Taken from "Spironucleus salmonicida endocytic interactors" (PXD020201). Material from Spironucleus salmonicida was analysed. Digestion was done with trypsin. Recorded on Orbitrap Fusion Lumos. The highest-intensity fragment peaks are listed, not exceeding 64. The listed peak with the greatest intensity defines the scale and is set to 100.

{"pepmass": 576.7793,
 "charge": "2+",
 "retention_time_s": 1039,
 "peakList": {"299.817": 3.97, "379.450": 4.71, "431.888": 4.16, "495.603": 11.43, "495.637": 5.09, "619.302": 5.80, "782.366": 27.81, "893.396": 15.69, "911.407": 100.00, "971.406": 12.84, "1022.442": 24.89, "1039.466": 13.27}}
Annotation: 619.302: y5 | 782.366: y6 | 911.407: y7 | 1039.466: y8 | 893.396: y7-H2O | 1022.442: y8-NH3
Call: IQEYEDTVR - 0.99
Modified residues: none | Calculated mass: 1151.5459 Da | Precursor error: -1.6 ppm | Explained intensity: 82% | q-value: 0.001 | From protein: Uncharacterized protein (SS50377_10285, V6LXT2)